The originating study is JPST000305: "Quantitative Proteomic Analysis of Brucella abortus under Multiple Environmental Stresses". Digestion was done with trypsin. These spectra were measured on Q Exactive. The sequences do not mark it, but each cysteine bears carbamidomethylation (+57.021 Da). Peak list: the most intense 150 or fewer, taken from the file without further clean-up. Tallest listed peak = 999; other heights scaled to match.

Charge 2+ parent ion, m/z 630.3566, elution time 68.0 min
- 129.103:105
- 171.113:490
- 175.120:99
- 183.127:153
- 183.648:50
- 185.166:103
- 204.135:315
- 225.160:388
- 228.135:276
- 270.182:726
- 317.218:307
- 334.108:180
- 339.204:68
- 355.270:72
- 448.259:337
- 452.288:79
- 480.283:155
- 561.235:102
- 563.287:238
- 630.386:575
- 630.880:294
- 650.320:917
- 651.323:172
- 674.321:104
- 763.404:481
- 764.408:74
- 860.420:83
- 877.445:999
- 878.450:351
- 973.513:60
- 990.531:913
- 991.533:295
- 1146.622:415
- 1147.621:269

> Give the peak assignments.
  204.135 y2 +GK
  317.218 y3 +L
  448.259 y4 +M
  563.287 y5 +D
  650.320 y6 +S
  763.404 y7 +I
  877.445 y8 +N
  990.531 y9 +L
  1146.622 y11 +GV
  171.113 b2 +IG
  270.182 b3 +V
  129.103 y1-H2O
  860.420 y8-NH3
  973.513 y9-NH3
  480.283 b5-NH3
  228.135 int LN
  334.108 int SDM
  651.323 y6 M+1
  764.408 y7 M+1
  878.450 y8 M+1
  991.533 y9 M+1
  1147.621 y11 M+1

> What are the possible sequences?
IGVLNISDMLGK
Confidence: 99%

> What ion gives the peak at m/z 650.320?
That peak, m/z 650.320, is y6: the last 6 residues (SDMLGK), charge 1+.